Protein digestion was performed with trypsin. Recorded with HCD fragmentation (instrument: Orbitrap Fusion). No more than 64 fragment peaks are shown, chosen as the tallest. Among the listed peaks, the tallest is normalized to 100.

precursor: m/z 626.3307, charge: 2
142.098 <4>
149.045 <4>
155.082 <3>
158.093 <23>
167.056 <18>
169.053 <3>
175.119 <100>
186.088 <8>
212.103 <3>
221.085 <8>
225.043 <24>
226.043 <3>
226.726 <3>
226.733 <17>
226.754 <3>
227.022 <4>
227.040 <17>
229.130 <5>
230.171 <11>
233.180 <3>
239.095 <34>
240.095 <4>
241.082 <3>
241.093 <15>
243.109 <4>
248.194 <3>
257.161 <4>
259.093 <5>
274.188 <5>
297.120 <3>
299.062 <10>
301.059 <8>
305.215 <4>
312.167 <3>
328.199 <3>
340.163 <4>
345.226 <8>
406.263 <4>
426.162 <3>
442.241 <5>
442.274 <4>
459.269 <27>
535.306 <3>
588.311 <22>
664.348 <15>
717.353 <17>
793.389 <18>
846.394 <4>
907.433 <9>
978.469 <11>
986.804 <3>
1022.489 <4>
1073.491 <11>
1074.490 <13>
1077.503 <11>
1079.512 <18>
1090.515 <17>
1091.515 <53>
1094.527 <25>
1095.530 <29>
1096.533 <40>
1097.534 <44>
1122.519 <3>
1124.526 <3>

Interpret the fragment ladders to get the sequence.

The precursor is at m/z 626.3307, its charge is 2+, and its neutral mass is 1250.647 Da.

y ladder as read from the C-terminus, with water plus a proton (19.018) as the base:
y1 175.119: +156.101 = R
y2 274.188: +99.069 = V
y3 345.226: +71.038 = A
y4 459.269: +114.043 = N
y5 588.311: +129.042 = E
y6 717.353: +129.042 = E
y7 846.394: +129.041 = E
Between the last y ion and the whole peptide (MH+): 405.26 = T with the terminal +304.21

b ions, from the N-terminus, starting at a proton (1.007):
b1 406.263: +405.256 = T with the terminal +304.21
b2 535.306: +129.043 = E
b3 664.348: +129.042 = E
b4 793.389: +129.041 = E
b5 907.433: +114.044 = N
b6 978.469: +71.036 = A
Taking water and the last b ion from MH+ leaves 255.17 = possibly R + V

The peptide assignment is (+304.21)-TEEENAVR, for which the calculated mass is 1250.643 Da.

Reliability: near certain
Interpreted peaks:
175.119  y1
274.188  y2
345.226  y3
459.269  y4
588.311  y5
717.353  y6
846.394  y7
406.263  b1
535.306  b2
664.348  b3
793.389  b4
907.433  b5
978.469  b6
158.093  y1-NH3
257.161  y2-NH3
328.199  y3-NH3
442.241  y4-NH3
305.215  intact tag